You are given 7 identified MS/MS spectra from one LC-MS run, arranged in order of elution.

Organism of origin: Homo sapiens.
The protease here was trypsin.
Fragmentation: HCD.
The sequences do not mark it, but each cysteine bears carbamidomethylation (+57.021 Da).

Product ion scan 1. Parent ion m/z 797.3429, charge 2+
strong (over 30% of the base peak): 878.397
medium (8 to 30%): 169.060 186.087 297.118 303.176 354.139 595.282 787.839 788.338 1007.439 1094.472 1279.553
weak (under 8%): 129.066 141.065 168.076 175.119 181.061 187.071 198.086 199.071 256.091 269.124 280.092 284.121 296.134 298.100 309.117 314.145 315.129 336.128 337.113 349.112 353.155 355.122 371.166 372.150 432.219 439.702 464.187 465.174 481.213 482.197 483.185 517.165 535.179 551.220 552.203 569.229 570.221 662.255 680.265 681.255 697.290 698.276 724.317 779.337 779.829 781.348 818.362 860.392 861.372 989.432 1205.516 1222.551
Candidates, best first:
#1 QGQGQSEPGEYEQR as its M+1 isotope | probable
Explained intensity: 80%
Labelled peaks:
168.076 → b2-H2O
169.060 → b2-NH3
175.119 → y1
186.087 → b2
187.071 → internal GE
284.121 → internal EPG
296.134 → b3-H2O
297.118 → b3-NH3
303.176 → y2
314.145 → b3
353.155 → b4-H2O
354.139 → b4-NH3
371.166 → b4
432.219 → y3
439.702 → y7++
481.213 → b5-H2O
482.197 → b5-NH3
569.229 → b6-NH3
595.282 → y4
697.290 → b7-H2O
698.276 → b7-NH3
724.317 → y5
781.348 → y6
787.839 → precursor-H2O++
788.338 → precursor-NH3++
860.392 → y7-H2O
861.372 → y7-NH3
878.397 → y7
989.432 → y8-H2O
1007.439 → y8
1094.472 → y9
1279.553 → y11

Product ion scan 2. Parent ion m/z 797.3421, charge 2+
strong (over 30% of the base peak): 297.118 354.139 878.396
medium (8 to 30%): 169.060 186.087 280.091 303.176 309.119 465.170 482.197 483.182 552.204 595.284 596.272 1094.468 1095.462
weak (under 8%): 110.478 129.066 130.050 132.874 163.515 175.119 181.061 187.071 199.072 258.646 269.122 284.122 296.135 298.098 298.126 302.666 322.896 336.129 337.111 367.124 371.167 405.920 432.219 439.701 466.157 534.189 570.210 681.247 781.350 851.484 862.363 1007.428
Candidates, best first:
#1 QGQGQ[Deamidated]SEPGEYEQR | confident
Explained intensity: 75%
Labelled peaks:
169.060 → b2-NH3
175.119 → y1
186.087 → b2
187.071 → internal GQ[Deamidated]
284.122 → internal EPG
296.135 → b3-H2O
297.118 → b3-NH3
303.176 → y2
354.139 → b4-NH3
371.167 → b4
432.219 → y3
439.701 → y7++
482.197 → b5-H2O
483.182 → b5-NH3
570.210 → b6-NH3
595.284 → y4
781.350 → y6
878.396 → y7
1007.428 → y8
1094.468 → y9

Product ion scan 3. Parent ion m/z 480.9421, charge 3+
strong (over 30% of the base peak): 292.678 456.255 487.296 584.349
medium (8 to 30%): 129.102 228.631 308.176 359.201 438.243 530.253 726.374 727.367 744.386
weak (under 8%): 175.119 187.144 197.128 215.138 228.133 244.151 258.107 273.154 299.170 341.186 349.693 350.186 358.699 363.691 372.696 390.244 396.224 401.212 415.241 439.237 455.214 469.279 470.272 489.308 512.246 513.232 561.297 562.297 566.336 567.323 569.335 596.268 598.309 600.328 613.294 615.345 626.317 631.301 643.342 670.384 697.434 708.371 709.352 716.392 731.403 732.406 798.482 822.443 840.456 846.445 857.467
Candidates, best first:
#1 SGKQEITLPPSRK | confident
Explained intensity: 71%
Labelled peaks:
129.102 → y1-H2O
187.144 → internal IT-CO
197.128 → internal IT-H2O
215.138 → internal IT
244.151 → y4++
258.107 → internal QE
273.154 → b3
292.678 → y5++
363.691 → b7-H2O++
372.696 → b7++
390.244 → y3
401.212 → b4
438.243 → internal PPSR
470.272 → y4-NH3
487.296 → y4
512.246 → b5-H2O
513.232 → b5-NH3
530.253 → b5
561.297 → b11-NH3++
566.336 → y5-H2O
567.323 → y5-NH3
584.349 → y5
615.345 → a6
626.317 → b6-NH3
643.342 → b6
697.434 → y6
716.392 → a7
726.374 → b7-H2O
727.367 → b7-NH3
744.386 → b7
798.482 → y7
857.467 → b8

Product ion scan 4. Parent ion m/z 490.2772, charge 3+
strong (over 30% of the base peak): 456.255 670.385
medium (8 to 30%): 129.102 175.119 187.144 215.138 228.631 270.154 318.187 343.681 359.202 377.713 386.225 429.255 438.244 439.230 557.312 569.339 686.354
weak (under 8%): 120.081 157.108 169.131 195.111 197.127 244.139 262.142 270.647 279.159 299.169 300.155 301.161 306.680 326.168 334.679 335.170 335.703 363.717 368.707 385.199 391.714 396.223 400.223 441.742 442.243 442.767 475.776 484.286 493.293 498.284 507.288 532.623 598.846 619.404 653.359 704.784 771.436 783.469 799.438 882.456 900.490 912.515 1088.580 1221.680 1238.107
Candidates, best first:
#1 RSGKQEITLPPSR | confident
Explained intensity: 72%
Labelled peaks:
157.108 → y1-H2O
175.119 → y1
187.144 → internal IT-CO
195.111 → internal PP
197.127 → internal IT-H2O
215.138 → internal IT
228.631 → y4++
244.139 → b2
270.154 → b5-H2O++
270.647 → b5-NH3++
279.159 → b5++
301.161 → b3
334.679 → b6-H2O++
335.170 → b6-NH3++
343.681 → b6++
359.202 → y3
400.223 → b7++
429.255 → b4
438.244 → y4-H2O
439.230 → y4-NH3
441.742 → b8-H2O++
456.255 → y4
498.284 → b9-H2O++
507.288 → b9++
557.312 → b5
569.339 → y5
653.359 → y6-NH3
670.385 → y6
686.354 → b6
783.469 → y7
799.438 → b7
900.490 → b8
912.515 → y8

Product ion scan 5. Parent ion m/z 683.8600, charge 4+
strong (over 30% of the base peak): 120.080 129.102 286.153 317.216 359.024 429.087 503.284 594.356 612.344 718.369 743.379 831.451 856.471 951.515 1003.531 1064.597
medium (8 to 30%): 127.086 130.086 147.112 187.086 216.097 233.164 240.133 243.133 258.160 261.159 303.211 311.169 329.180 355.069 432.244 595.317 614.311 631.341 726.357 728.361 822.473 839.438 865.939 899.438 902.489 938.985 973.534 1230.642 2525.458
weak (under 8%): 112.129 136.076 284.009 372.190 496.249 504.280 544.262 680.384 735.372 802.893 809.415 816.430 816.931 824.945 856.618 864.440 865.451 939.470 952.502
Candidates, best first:
#1 KAQANVMLFLEEKEQAALSQAN[Deamidated]GIK | confident
Explained intensity: 65%
Labelled peaks:
120.080 → immonium F
129.102 → y1-H2O
130.086 → y1-NH3
147.112 → y1
216.097 → internal SQ
233.164 → internal LF-CO
243.133 → internal LE
261.159 → internal LF
311.169 → b3-NH3
317.216 → y3
329.180 → internal LSQ
372.190 → b7++
432.244 → y4
496.249 → b5-NH3
503.284 → y5
595.317 → b6-NH3
612.344 → b6
614.311 → y6-NH3
631.341 → y6
718.369 → y7
726.357 → b7-NH3
735.372 → y14-H2O++
743.379 → b7
816.430 → b14++
816.931 → b14++ isotope
831.451 → y8
839.438 → b8-NH3
856.471 → b8
865.451 → y16++
902.489 → y9
938.985 → y17++
973.534 → y10
1003.531 → b9
1230.642 → y12

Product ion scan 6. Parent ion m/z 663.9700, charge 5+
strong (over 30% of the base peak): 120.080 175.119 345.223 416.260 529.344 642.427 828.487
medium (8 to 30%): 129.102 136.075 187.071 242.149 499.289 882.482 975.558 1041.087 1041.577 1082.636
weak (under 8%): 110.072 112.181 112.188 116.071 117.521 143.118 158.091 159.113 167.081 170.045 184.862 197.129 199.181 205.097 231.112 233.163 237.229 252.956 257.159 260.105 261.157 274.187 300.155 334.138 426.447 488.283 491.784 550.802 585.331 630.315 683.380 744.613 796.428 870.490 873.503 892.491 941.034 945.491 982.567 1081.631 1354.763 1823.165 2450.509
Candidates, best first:
#1 LQANQKSVLVSVSEVKAVAEMQFGELLAAVR as its M+1 isotope | probable
Explained intensity: 72%
Labelled peaks:
120.080 → immonium F
158.091 → y1-NH3
175.119 → y1
187.071 → internal GE
205.097 → internal FG
242.149 → b2
257.159 → y2-NH3
260.105 → internal MQ
274.187 → y2
300.155 → internal VAE
334.138 → internal FGE
345.223 → y3
416.260 → y4
488.283 → y9++
491.784 → b9++
529.344 → y5
642.427 → y6
683.380 → b6
828.487 → y8
941.034 → b18++
975.558 → y9
982.567 → b9
1041.087 → b20++
1081.631 → b10
1082.636 → b10 isotope
1354.763 → b13

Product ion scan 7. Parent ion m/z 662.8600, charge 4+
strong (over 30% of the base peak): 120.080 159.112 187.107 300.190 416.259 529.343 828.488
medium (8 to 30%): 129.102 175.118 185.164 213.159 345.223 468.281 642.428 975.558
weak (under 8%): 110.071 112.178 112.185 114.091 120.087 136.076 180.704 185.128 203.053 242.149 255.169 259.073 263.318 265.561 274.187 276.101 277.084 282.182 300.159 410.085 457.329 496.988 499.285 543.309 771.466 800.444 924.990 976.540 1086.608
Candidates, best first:
#1 SVLVSVSEVKAVAEM[Oxidation]QFGELLAAVR | probable
Explained intensity: 86%
Labelled peaks:
120.080 → immonium F
159.112 → a2
175.118 → y1
185.128 → internal LA
185.164 → internal VL-CO
187.107 → b2
213.159 → internal VL
242.149 → internal AVA
259.073 → internal EM[Oxidation]-H2O
274.187 → y2
276.101 → internal M[Oxidation]Q
277.084 → internal EM[Oxidation]
282.182 → b3-H2O
300.190 → b3
345.223 → y3
416.259 → y4
468.281 → b5-H2O
529.343 → y5
543.309 → y10-H2O++
642.428 → y6
771.466 → y7
828.488 → y8
975.558 → y9